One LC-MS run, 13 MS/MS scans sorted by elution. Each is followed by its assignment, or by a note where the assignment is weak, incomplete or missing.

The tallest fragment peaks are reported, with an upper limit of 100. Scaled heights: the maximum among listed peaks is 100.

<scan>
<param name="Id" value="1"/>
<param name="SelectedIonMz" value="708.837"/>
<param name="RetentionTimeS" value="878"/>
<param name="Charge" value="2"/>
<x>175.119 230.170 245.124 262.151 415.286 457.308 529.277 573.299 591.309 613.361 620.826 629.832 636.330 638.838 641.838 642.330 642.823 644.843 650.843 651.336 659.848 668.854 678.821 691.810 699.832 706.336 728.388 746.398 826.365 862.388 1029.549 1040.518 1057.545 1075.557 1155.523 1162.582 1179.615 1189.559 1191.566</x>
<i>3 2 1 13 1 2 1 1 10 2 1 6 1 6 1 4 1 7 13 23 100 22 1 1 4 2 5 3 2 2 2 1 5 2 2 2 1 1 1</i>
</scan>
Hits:
- [TMT6plex]-ARSS[Phospho]DSLESR, probability 0.50
- [TMT6plex]-ARS[Phospho]SDSLESR, probability 0.50
The fragments leave the site open.
From protein: Torsin-1A-interacting protein 1 (Tor1aip1, Q921T2)
What each peak is under the best match:
175.119: y1
230.170: whole tag
245.124: y2-NH3
262.151: y2
457.308: b2
529.277: b8-H3PO4++
573.299: y5-H2O
591.309: y5
613.361: b4-H3PO4
659.848: precursor-H3PO4++
699.832: precursor-H2O++
706.336: y6
728.388: b5-H3PO4
826.365: b5
862.388: y8-H3PO4
1057.545: b8-H3PO4
1155.523: b8

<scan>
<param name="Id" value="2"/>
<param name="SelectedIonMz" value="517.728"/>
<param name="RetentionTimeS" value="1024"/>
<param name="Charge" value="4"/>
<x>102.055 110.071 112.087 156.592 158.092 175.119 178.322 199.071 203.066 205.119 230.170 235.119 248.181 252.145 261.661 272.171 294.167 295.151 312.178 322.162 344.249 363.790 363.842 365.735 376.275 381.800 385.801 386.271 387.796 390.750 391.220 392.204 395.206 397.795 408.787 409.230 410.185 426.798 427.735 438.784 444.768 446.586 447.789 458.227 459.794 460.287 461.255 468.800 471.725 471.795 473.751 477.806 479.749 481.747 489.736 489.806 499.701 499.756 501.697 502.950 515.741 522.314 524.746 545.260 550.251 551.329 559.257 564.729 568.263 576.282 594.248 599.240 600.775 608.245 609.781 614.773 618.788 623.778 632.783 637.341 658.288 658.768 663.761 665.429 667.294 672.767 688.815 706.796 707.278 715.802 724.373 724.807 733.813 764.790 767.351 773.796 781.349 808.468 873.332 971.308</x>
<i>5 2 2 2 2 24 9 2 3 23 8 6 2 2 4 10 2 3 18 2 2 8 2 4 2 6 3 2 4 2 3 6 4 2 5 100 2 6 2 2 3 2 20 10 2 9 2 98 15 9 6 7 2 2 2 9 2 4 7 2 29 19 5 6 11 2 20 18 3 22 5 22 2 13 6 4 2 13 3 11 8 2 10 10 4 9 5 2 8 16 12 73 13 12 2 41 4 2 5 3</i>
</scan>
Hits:
- [TMT6plex]-GSSDGRGS[Phospho]DSESDLPHR, probability 0.95
Theoretical neutral mass: 2066.8857 Da
Share of listed intensity explained: 59%
From protein: LIM and calponin homology domains-containing protein 1 (Limch1, Q3UH68)
What each peak is:
102.055: imm. E
110.071: imm. H
112.087: imm. R-NH3
156.592: y2++
158.092: y1-NH3
175.119: y1
203.066: int(SD)
205.119: y3++
230.170: whole tag
235.119: int(PH)
261.661: y4++
294.167: y2-H2O
295.151: y2-NH3
312.178: y2
391.220: y3-H2O
392.204: y3-NH3
395.206: b6++
409.230: y3
458.227: b8-H3PO4++
461.255: b3
515.741: b9-H3PO4++
522.314: y4
559.257: b10-H3PO4++
564.729: b9++
576.282: b4
599.240: b10-H2O++
608.245: b10++
623.778: b11-H3PO4++
637.341: y5
663.761: b11-H2O++
667.294: b12-H3PO4++
672.767: b11++
707.278: b12-H2O++
724.373: y6
724.807: b13-H3PO4++
764.790: b13-H2O++
773.796: b13++
781.349: b14-H3PO4++

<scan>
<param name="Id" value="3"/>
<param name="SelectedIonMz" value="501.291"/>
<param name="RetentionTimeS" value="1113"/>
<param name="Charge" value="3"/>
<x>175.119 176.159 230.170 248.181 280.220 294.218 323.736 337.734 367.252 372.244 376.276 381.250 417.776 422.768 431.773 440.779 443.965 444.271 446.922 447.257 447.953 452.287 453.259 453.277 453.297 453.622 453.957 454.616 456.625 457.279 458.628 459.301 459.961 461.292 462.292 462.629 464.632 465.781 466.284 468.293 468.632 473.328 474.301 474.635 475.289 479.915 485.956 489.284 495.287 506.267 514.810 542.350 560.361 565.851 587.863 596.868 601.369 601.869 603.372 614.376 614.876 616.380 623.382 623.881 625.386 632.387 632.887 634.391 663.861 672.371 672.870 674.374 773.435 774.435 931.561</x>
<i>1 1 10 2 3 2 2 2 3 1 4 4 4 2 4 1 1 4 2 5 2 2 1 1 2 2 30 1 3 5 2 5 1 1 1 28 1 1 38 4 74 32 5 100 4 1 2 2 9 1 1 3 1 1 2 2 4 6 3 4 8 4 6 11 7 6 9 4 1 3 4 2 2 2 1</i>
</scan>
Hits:
- [TMT6plex]-K[TMT6plex]SS[Phospho]TSPK[TMT6plex], probability 0.55
- [TMT6plex]-K[TMT6plex]SST[Phospho]SPK[TMT6plex], probability 0.35
- [TMT6plex]-K[TMT6plex]SSTS[Phospho]PK[TMT6plex], probability 0.05
The fragments leave the site open.
What each peak is under the best match:
230.170: whole tag
294.218: b1++
337.734: b2++
372.244: b3-H3PO4++
376.276: y1
422.768: b4-H3PO4++
466.284: b5-H3PO4++
468.632: precursor-H3PO4+++
473.328: y2
495.287: precursor-H2O+++
506.267: b5-H2O++
514.810: b6-H3PO4++
542.350: y3-H2O
560.361: y3
931.561: b5-H3PO4

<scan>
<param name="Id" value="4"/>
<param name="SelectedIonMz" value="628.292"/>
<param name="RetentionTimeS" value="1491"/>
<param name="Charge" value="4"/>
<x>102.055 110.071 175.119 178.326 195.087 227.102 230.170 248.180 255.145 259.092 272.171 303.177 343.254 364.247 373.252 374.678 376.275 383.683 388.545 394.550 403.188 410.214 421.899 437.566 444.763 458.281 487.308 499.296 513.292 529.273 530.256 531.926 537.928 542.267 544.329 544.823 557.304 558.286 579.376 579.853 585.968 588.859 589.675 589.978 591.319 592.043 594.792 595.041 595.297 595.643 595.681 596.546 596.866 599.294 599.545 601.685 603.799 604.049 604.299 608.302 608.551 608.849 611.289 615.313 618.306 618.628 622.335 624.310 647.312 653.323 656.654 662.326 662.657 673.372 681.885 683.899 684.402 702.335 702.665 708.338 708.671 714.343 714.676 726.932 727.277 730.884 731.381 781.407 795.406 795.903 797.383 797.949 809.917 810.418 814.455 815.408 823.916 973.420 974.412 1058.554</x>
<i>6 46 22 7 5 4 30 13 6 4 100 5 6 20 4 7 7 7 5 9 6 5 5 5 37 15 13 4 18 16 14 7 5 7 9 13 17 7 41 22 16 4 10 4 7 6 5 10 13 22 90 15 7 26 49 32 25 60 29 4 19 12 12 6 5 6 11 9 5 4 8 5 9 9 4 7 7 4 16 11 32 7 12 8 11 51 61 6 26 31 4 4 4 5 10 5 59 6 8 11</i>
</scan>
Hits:
- [TMT6plex]-IDASK[TMT6plex]NEEDEGHSNSS[Phospho]PR, probability 0.85
- [TMT6plex]-IDASK[TMT6plex]NEEDEGHSNS[Phospho]SPR, probability 0.10
The fragments leave the site open.
Theoretical neutral mass: 2509.1488 Da
Share of listed intensity explained: 44%
From protein: Heterogeneous nuclear ribonucleoprotein D0 (Hnrnpd, Q60668)
What each peak is under the best match:
102.055: imm. E
110.071: imm. H
175.119: y1
230.170: whole tag
255.145: y2-NH3
272.171: y2
343.254: b1
383.683: y7-H3PO4++
458.281: b2
487.308: b5++
542.267: y5-H3PO4
544.329: b6++
595.297: b12+++
603.799: precursor-H3PO4++++
604.049: precursor-H3PO4++++ M+1
604.299: precursor-H3PO4++++ M+2
608.849: b7++
624.310: b13+++
662.326: b14+++
662.657: b14+++ M+1
673.372: b8++
727.277: y6
730.884: b9++
731.381: b9++ M+1
795.406: b10++
795.903: b10++ M+1
815.408: b11-NH3++
823.916: b11++

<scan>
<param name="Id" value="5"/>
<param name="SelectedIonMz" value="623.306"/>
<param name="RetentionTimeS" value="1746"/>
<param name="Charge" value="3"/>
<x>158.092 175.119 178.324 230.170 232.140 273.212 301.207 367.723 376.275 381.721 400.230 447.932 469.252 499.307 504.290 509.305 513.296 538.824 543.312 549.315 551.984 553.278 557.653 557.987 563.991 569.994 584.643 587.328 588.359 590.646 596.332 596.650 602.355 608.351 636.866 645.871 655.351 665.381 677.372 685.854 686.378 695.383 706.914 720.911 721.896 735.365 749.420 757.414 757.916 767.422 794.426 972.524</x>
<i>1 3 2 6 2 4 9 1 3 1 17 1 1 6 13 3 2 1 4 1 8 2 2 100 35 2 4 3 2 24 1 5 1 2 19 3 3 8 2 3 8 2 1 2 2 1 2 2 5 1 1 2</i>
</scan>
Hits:
- [TMT6plex]-APTPS[Phospho]PVRSVS[Phospho]PAGR, probability 0.95
Theoretical neutral mass: 1866.8957 Da
Share of listed intensity explained: 32%
From protein: Titin (Ttn, A2ASS6)
What each peak is:
158.092: y1-NH3
175.119: y1
230.170: whole tag
232.140: y2
273.212: a1
301.207: b1
400.230: y4
469.252: y5-H3PO4
499.307: b3
504.290: y10-H3PO4++
509.305: b8-H3PO4++
553.278: y10++
590.646: precursor-H3PO4+++
602.355: b10-H3PO4++
655.351: y7-H3PO4
665.381: b5-H3PO4
685.854: b11-H3PO4++
735.365: y14-H3PO4++

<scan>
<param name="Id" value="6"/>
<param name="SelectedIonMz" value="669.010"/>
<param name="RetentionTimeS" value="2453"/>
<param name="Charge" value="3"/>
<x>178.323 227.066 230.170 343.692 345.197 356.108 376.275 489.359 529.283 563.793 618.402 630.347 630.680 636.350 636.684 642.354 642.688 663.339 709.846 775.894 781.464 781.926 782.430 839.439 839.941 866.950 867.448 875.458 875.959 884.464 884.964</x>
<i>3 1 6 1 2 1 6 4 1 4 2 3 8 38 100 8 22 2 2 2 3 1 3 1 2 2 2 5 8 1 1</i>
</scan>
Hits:
- [TMT6plex]-DANRLNSGS[Phospho]YELK[TMT6plex], probability 0.90
- [TMT6plex]-DANRLNS[Phospho]GSYELK[TMT6plex], probability 0.10
The fragments leave the site open.
Theoretical neutral mass: 2004.0083 Da
Share of listed intensity explained: 30%
From protein: Titin (Ttn, A2ASS6)
What each peak is under the best match:
230.170: whole tag
343.692: b4++
345.197: b1
376.275: y1
489.359: y2
529.283: b8++
563.793: b9-H3PO4++
618.402: y3
636.350: precursor-H3PO4+++
663.339: precursor-NH3+++
709.846: b11-H3PO4++
781.464: y4
781.926: y12-H3PO4++
782.430: b5-NH3

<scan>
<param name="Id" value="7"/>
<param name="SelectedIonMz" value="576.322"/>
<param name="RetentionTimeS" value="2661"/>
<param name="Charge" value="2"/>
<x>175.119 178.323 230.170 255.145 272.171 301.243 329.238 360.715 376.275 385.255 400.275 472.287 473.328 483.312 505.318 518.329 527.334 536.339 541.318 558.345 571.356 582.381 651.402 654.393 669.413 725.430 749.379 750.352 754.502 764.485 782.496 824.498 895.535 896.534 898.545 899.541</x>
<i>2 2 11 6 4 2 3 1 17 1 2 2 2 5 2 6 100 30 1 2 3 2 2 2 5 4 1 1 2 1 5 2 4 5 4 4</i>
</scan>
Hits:
- [TMT6plex]-VAT[Phospho]VSLPR, probability 0.99
Theoretical neutral mass: 1150.6314 Da
Share of listed intensity explained: 66%
From protein: Trypsin (P00761)
What each peak is:
175.119: y1
230.170: whole tag
255.145: y2-NH3
272.171: y2
301.243: a1
329.238: b1
385.255: y3
400.275: b2
472.287: y4
483.312: b3-H3PO4
527.334: precursor-H3PO4++
571.356: y5
582.381: b4-H3PO4
654.393: y6-H3PO4
669.413: b5-H3PO4
725.430: y7-H3PO4
749.379: b5-H2O
782.496: b6-H3PO4

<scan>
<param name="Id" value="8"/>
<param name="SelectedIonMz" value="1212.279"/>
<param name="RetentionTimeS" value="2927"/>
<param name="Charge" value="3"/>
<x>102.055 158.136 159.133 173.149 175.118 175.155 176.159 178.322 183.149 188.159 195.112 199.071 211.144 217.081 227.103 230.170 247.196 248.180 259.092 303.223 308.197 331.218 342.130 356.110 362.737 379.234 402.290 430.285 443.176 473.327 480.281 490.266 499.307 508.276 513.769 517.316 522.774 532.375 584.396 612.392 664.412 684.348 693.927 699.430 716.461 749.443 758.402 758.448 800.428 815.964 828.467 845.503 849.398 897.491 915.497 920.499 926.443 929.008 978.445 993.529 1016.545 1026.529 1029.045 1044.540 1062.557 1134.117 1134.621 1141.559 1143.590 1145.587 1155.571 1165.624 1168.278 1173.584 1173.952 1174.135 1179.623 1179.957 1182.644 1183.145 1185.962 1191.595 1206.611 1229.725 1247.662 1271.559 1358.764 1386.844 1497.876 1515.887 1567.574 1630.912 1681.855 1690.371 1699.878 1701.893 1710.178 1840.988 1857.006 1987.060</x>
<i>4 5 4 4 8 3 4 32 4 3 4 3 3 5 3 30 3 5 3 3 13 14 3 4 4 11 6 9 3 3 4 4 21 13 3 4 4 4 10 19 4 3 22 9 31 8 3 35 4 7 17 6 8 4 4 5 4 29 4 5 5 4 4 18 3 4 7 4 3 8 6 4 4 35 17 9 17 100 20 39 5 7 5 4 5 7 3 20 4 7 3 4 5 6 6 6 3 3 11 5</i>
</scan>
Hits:
- [TMT6plex]-TVSIS[Phospho]ESEEPPLAEPEDEPSK[TMT6plex]EPSK[TMT6plex]R, probability 0.60
- [TMT6plex]-TVS[Phospho]ISESEEPPLAEPEDEPSK[TMT6plex]EPSK[TMT6plex]R, probability 0.35
The fragments leave the site open.
From protein: Cell cycle progression protein 1 (Ccpg1, Q640L3)
What each peak is under the best match:
102.055: imm. E
175.118: y1
183.149: int(PL-CO)
195.112: int(PP)
199.071: int(ES-H2O)
211.144: int(PL)
217.081: int(ES)
227.103: int(EP)
230.170: whole tag
259.092: int(EE)
303.223: a1
308.197: int(PPL)
331.218: b1
342.130: int(PED)
379.234: int(PPLA)
402.290: a2
430.285: b2
443.176: int(SEEP)
499.307: b3-H2O
508.276: int(PPLAE)
517.316: b3
532.375: y2
612.392: b4-H2O
693.927: y8++
716.461: y4
749.443: y9-H2O++
758.448: y9++
815.964: y10++
828.467: b6-H3PO4
845.503: y5
915.497: b7-H3PO4
920.499: y12-NH3++
926.443: b6
929.008: y12++
993.529: y13++
1029.045: y14++
1044.540: b8-H3PO4
1134.117: y16++
1134.621: y16++ M+1
1173.584: b9-H3PO4
1174.135: y17-NH3++
1179.623: precursor-H3PO4+++
1182.644: y17++
1183.145: y17++ M+1
1206.611: precursor-NH3+++
1271.559: b9
1386.844: y8
1497.876: y9-H2O
1515.887: y9
1630.912: y10
1857.006: y12

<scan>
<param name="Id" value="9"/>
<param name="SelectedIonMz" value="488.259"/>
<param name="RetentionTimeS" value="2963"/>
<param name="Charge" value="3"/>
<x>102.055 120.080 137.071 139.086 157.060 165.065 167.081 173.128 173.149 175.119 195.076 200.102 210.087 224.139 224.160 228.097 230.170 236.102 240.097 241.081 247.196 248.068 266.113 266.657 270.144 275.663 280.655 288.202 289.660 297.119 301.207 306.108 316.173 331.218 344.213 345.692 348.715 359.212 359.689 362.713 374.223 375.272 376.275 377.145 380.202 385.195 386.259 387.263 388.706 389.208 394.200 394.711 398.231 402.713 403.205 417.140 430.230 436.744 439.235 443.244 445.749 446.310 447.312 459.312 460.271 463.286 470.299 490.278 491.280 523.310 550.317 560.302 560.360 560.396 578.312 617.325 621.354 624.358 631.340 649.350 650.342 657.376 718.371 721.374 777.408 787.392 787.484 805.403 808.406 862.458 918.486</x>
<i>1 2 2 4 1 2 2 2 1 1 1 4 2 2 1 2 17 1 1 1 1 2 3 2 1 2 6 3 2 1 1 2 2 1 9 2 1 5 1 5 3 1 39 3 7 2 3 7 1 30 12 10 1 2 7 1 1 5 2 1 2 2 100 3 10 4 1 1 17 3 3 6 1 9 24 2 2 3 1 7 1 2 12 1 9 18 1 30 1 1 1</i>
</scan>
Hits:
- [TMT6plex]-NFSAS[Phospho]SIAK[TMT6plex], probability 0.90
- [TMT6plex]-NFSASS[Phospho]IAK[TMT6plex], probability 0.10
The fragments leave the site open.
Theoretical neutral mass: 1461.7634 Da
Share of listed intensity explained: 55%
From protein: Triadin (Trdn, E9Q9K5)
What each peak is under the best match:
120.080: imm. F
224.160: y2++
230.170: whole tag
344.213: b1
376.275: y1
447.312: y2
463.286: a2
491.280: b2
550.317: a3
560.302: b3-H2O
560.396: y3
578.312: b3
621.354: a4
631.340: b4-H2O
649.350: b4
718.371: b5-H3PO4
787.484: y6-H3PO4
805.403: b6-H3PO4
918.486: b7-H3PO4

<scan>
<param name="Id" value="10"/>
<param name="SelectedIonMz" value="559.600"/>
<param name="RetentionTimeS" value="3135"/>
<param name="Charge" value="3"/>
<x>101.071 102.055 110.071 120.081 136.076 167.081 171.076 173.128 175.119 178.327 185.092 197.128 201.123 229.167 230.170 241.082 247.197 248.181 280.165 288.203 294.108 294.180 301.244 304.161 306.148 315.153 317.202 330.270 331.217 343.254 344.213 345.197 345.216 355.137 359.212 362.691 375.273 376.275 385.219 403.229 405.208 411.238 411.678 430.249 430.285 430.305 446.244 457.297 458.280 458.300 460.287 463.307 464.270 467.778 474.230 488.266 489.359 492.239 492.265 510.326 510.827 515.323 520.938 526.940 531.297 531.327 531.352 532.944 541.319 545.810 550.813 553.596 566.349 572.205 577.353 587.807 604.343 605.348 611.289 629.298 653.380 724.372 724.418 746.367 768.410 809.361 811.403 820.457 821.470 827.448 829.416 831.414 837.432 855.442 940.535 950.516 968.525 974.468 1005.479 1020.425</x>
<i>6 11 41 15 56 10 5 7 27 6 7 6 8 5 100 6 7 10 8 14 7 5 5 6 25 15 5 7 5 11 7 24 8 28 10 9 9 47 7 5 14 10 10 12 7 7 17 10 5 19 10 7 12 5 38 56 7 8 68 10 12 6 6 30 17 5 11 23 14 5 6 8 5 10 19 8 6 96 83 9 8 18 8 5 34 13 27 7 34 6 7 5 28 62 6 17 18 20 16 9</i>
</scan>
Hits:
- [TMT6plex]-DFIYSLHS[Phospho]TER, probability 0.99
Theoretical neutral mass: 1675.7810 Da
Share of listed intensity explained: 60%
From protein: Transmembrane protein 65 (Tmem65, Q4VAE3)
What each peak is:
102.055: imm. E
110.071: imm. H
120.081: imm. F
136.076: imm. Y
173.128: int(SL-CO)
175.119: y1
201.123: int(SL)
230.170: whole tag
304.161: y2
306.148: y5-H3PO4++
317.202: a1
345.197: b1
355.137: y5++
362.691: y6-H3PO4++
405.208: y3
411.678: y6++
464.270: a2
474.230: y4-H3PO4
492.265: b2
526.940: precursor-H3PO4+++
553.596: precursor-H2O+++
572.205: y4
577.353: a3
587.807: b8-H3PO4++
605.348: b3
611.289: y5-H3PO4
724.372: y6-H3PO4
768.410: b4
811.403: y7-H3PO4
827.448: a5
837.432: b5-H2O
855.442: b5
940.535: a6
950.516: b6-H2O
968.525: b6
974.468: y8-H3PO4

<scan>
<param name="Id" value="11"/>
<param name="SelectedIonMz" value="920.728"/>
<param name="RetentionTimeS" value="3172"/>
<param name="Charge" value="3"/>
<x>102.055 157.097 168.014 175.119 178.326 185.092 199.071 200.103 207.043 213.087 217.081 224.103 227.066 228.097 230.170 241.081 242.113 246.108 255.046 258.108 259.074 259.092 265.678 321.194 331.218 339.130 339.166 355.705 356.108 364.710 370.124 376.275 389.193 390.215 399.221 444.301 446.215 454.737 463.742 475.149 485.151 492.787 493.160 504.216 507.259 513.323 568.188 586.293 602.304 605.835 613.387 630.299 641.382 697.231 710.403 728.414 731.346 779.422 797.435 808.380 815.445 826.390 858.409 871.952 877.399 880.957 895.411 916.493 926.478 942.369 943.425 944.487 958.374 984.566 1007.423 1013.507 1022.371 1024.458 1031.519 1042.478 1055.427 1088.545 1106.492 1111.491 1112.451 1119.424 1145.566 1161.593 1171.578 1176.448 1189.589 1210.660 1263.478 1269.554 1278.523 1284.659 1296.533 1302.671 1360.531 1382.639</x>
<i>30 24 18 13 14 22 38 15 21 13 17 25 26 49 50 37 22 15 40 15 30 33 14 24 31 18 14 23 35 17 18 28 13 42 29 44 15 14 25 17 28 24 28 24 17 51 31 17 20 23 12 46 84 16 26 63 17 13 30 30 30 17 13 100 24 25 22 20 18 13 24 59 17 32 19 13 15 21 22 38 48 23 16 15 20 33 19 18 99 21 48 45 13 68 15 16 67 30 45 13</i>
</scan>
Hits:
- [TMT6plex]-TLS[Phospho]QSSESGTLPSGPPGHTM[Oxidation]EVSC[Methylthio], probability 0.99
Theoretical neutral mass: 2759.1692 Da
Share of listed intensity explained: 45%
From protein: Protein NDRG2 (Ndrg2, Q9QYG0)
What each peak is:
102.055: imm. E
168.014: y1
224.103: int(PSG-H2O)
228.097: int(SGT-H2O)
230.170: whole tag
242.113: int(PSG)
246.108: int(SGT)
255.046: y2
331.218: b1
339.166: int(PSGP)
389.193: int(PPGH)
399.221: int(TLPS)
444.301: b2
513.323: b3-H3PO4
641.382: b4-H3PO4
728.414: b5-H3PO4
808.380: b5-H2O
815.445: b6-H3PO4
826.390: b5
895.411: b6-H2O
944.487: b7-H3PO4
958.374: y9-CH4SO
1022.371: y9
1024.458: b7-H2O
1031.519: b8-H3PO4
1055.427: y10-CH4SO
1088.545: b9-H3PO4
1111.491: b8-H2O
1112.451: y11-CH4SO
1119.424: y10
1176.448: y11
1189.589: b10-H3PO4
1263.478: y12
1269.554: b10-H2O
1296.533: y13-CH4SO
1302.671: b11-H3PO4
1360.531: y13
1382.639: b11-H2O

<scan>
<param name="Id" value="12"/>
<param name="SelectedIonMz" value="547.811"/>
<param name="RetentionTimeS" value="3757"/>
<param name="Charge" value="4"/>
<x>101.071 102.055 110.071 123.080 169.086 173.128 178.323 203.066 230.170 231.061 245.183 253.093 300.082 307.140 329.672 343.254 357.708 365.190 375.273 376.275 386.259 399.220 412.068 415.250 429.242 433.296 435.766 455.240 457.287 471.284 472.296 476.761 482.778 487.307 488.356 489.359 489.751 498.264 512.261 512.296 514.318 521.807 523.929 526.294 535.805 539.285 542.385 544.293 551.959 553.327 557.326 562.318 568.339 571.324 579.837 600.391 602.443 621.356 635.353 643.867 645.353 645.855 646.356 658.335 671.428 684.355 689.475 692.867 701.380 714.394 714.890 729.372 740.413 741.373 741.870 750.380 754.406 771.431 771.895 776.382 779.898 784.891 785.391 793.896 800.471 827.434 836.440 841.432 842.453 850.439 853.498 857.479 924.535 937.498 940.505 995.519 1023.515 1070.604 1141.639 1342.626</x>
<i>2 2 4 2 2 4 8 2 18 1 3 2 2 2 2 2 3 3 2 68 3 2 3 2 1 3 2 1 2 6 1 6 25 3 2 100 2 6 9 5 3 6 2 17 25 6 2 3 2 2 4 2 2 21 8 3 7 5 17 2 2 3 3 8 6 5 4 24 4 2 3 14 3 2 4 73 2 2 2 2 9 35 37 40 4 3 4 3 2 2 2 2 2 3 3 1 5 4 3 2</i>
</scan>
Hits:
- [TMT6plex]-IERELAEAQDDSILK[TMT6plex], probability 0.99
Theoretical neutral mass: 2187.2153 Da
Share of listed intensity explained: 66%
From protein: ATP synthase F(0) complex subunit e, mitochondrial (Atp5me, Q06185)
What each peak is:
101.071: imm. Q
102.055: imm. E
203.066: int(DS)
230.170: whole tag
231.061: int(DD)
245.183: y2++
343.254: b1
376.275: y1
435.766: b5++
471.284: b6++
472.296: b2
489.359: y2
535.805: b7++
562.318: b8-H2O++
571.324: b8++
602.443: y3
635.353: b9++
684.355: b10-NH3++
689.475: y4
692.867: b10++
740.413: b4-NH3
741.373: b11-H2O++
741.870: b11-NH3++
750.380: b11++
784.891: b12-H2O++
785.391: b12-H2O++ M+1
793.896: b12++
841.432: b13-H2O++
850.439: b13++
853.498: b5-NH3
924.535: b6-NH3
1070.604: b7
1141.639: b8

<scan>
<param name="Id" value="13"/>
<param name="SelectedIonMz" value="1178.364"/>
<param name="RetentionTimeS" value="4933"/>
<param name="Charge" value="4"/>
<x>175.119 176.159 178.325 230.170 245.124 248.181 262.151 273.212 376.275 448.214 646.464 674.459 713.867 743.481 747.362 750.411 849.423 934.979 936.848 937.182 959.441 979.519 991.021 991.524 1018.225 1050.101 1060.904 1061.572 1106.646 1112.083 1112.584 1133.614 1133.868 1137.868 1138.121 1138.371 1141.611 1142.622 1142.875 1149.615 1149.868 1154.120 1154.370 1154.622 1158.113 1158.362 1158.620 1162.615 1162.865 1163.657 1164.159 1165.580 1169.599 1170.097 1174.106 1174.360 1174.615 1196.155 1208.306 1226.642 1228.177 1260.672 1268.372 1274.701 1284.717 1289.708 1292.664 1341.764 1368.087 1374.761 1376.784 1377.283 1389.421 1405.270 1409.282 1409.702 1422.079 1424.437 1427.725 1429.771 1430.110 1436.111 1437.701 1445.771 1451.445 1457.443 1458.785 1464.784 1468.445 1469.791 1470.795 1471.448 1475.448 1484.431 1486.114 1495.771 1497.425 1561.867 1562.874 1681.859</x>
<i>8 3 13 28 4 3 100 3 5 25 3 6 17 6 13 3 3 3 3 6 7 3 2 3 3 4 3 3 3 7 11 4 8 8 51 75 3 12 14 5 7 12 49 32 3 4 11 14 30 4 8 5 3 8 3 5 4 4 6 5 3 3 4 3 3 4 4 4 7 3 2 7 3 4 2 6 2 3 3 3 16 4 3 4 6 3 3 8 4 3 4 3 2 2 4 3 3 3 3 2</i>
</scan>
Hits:
- [TMT6plex]-SK[TMT6plex]S[Phospho]M[Oxidation]TAELEELEK[TMT6plex]LDEILAVAAEPTLRPDIADADSR, probability 0.70
- [TMT6plex]-SK[TMT6plex]SM[Oxidation]T[Phospho]AELEELEK[TMT6plex]LDEILAVAAEPTLRPDIADADSR, probability 0.10
- [TMT6plex]-S[Phospho]K[TMT6plex]SM[Oxidation]TAELEELEK[TMT6plex]LDEILAVAAEPTLRPDIADADSR, probability 0.05
The fragments leave the site open.
What each peak is under the best match:
175.119: y1
230.170: whole tag
245.124: y2-NH3
262.151: y2
448.214: y4
646.464: a2
674.459: b2
713.867: y13++
743.481: b3-H3PO4
747.362: y7
849.423: y16++
936.848: y24+++
937.182: y24+++ M+1
959.441: y9
991.021: y19++
991.524: y19++ M+1
1112.083: y21++
1112.584: y21++ M+1
1169.599: y22++
1170.097: y22++ M+1
1174.106: precursor-NH3++++
1174.360: precursor-NH3++++ M+1
1174.615: precursor-NH3++++ M+2
1409.702: y13-NH3

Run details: Source species: Mus musculus. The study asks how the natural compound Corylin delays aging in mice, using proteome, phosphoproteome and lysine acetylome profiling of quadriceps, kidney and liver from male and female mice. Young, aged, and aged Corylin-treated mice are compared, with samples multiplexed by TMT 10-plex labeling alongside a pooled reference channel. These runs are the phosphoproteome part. The protease used was trypsin. Instrument | Orbitrap Fusion Lumos.